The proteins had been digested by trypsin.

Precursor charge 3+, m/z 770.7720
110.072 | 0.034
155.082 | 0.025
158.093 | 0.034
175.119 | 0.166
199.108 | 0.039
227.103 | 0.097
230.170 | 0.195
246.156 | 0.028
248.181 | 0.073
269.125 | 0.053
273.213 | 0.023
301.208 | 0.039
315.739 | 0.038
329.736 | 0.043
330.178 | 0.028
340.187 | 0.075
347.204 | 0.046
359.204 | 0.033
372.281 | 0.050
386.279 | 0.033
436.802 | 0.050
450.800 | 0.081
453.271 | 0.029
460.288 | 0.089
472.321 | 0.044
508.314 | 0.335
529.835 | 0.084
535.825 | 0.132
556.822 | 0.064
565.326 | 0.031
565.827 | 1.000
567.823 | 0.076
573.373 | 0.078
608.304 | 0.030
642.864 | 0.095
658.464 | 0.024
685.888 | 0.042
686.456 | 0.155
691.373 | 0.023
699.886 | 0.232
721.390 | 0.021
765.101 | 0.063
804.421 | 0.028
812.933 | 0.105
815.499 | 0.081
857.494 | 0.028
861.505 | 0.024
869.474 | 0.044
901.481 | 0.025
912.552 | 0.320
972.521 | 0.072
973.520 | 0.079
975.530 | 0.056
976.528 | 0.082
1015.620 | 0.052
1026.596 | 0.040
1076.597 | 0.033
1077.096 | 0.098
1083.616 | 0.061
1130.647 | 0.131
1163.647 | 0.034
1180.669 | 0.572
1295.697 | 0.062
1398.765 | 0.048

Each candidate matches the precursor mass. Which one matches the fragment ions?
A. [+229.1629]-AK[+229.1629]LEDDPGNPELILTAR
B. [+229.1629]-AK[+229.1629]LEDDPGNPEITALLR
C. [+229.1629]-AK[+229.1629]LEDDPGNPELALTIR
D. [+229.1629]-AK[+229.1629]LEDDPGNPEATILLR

It's A: [+229.1629]-AK[+229.1629]LEDDPGNPELILTAR. Matched b and y ions: 26 for A, 24 for B, 23 for C and 21 for D.

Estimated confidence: 99%
Peak assignments:
565.83	b6²⁺
1180.67	y11
508.31	b5²⁺
912.55	y8
699.89	b9²⁺
230.17	tag ion
175.12	y1
686.46	y6
1130.65	b6
812.93	b11²⁺
227.10	internal PE
642.86	b8²⁺
460.29	y4
815.50	y7
450.80	b4²⁺
573.37	y5
340.19	internal PEL
556.82	b6-H2O²⁺
765.10	p-NH3³⁺
1295.70	y12
1083.62	y10
269.13	internal PGN
1015.62	b5
1398.77	b9
347.20	y3
869.47	b12²⁺
329.74	b2²⁺
1026.60	y9
301.21	b1
199.11	internal PE-CO
158.09	y1-NH3
1163.65	y11-NH3
386.28	b3²⁺
608.30	internal PGNPEL
453.27	internal PELI
804.42	b11-NH3²⁺
330.18	y3-NH3
246.16	y2
155.08	internal PG
658.46	b2
273.21	a1
691.37	b9-NH3²⁺